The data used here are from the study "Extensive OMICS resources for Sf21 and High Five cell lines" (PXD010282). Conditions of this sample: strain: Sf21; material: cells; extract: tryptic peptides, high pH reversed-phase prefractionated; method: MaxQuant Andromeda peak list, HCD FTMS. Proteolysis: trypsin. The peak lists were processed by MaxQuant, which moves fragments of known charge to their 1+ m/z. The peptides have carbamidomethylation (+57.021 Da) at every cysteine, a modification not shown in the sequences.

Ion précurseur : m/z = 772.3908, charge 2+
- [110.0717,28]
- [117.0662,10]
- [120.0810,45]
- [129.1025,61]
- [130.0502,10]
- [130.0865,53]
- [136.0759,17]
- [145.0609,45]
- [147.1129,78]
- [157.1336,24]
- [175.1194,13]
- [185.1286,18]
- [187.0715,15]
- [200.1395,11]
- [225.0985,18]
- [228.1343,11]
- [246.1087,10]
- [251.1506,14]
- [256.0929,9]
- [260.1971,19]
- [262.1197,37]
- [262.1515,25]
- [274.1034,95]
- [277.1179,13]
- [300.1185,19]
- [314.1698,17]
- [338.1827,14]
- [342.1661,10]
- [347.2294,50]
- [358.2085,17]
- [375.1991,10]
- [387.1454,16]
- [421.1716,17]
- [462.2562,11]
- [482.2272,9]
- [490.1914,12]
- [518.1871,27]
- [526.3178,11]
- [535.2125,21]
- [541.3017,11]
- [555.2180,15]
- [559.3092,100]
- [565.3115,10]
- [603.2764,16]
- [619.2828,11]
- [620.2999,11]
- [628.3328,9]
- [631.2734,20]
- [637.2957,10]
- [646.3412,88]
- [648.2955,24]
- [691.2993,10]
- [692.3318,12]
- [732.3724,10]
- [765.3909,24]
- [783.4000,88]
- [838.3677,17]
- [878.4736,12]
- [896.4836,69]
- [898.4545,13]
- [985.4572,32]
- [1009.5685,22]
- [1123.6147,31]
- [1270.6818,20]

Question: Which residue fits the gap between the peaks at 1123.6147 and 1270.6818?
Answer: The gap amounts to 147.0671; the matching residue is phenylalanine (F) at residue mass 147.0684.

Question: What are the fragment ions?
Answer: 110.0717 -> imm H, 117.0662 -> a2, 120.0810 -> imm F, 129.1025 -> y1-18, 130.0865 -> y1-17, 145.0609 -> b2, 147.1129 -> y1, 187.0715 -> GE internal, 200.1395 -> NI-28 internal, 225.0985 -> HS internal, 228.1343 -> NI internal, 246.1087 -> a3, 251.1506 -> LH internal, 256.0929 -> b3-18, 260.1971 -> y2, 262.1197 -> FN internal, 274.1034 -> b3, 277.1179 -> EF internal, 300.1185 -> SPD internal, 338.1827 -> LHS internal, 347.2294 -> y3, 421.1716 -> b4, 462.2562 -> y4, 518.1871 -> b5-17, 535.2125 -> b5, 541.3017 -> y5-18, 559.3092 -> y5, 620.2999 -> a6, 628.3328 -> y6-18, 631.2734 -> b6-17, 646.3412 -> y6, 648.2955 -> b6, 765.3909 -> y7-18, 783.4000 -> y7, 878.4736 -> y8-18, 896.4836 -> y8, 1009.5685 -> y9, 1123.6147 -> y10, 1270.6818 -> y11

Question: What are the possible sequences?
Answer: SGEFNILHSPDSLK
Estimated probability: 99%
Other contenders: none in contention